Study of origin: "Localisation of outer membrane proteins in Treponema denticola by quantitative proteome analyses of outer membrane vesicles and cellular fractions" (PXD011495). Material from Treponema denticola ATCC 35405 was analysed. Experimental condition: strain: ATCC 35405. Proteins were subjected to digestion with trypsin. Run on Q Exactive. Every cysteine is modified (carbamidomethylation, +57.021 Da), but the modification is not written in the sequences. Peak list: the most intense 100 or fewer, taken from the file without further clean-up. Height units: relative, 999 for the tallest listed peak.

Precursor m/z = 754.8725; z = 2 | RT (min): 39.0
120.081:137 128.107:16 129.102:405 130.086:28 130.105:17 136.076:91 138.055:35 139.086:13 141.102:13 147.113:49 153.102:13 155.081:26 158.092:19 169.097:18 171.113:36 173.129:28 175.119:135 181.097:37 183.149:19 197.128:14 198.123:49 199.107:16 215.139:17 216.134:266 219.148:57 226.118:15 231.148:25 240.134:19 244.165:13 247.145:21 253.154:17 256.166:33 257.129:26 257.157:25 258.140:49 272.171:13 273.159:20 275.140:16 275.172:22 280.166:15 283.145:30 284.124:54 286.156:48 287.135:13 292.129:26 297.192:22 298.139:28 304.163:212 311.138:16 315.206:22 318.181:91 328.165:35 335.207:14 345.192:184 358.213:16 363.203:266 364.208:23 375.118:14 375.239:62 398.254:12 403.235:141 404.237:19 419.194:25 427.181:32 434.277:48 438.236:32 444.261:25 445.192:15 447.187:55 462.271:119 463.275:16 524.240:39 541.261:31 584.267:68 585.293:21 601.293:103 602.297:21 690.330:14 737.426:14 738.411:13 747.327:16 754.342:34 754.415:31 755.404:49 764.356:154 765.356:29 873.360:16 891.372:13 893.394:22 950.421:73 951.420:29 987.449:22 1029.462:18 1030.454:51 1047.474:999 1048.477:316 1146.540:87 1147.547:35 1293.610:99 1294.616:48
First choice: SKFVPGEYPAEER - very strong
Modifications: none
Formula: C68H101N17O22
Explained intensity: 70%
Backbone bonds with an ion: 9 of 12
Order not shown by the fragments: S1-K2, P9-E11
Peak identities: 1047.47: y9 | 1048.48: y9+i | 216.13: b2 | 363.20: b3 | 304.16: y2 | 345.19: b3-H2O | 764.36: y6 | 120.08: F immonium | 175.12: y1 | 462.27: b4 | 601.29: y5 | 1293.61: y11 | 136.08: Y immonium | 1146.54: y10 | 950.42: y8 | 584.27: y5-NH3 | 375.24: int(KFV) | 219.15: int(FV-CO) | 447.19: int(PGEY) | 284.12: int(PGE) | 1030.45: y9-NH3 | 198.12: b2-H2O | 1294.62: y11+i | 434.28: a4 | 524.24: y9²⁺ | 1147.55: y10+i | 427.18: int(PAEE) | 765.36: y6+i | 951.42: y8+i | 298.14: int(PAE) | 155.08: int(PG) | 444.26: b4-H2O | 364.21: b3+i | 893.39: y7 | 602.30: y5+i | 247.15: int(FV) | 158.09: y1-NH3 | 1029.46: y9-H2O | 169.10: int(PA) | 199.11: b2-NH3 | 747.33: y6-NH3 | 463.28: b4+i | 335.21: a3 | 197.13: int(VP) | 141.10: int(PA-CO) | 287.14: y2-NH3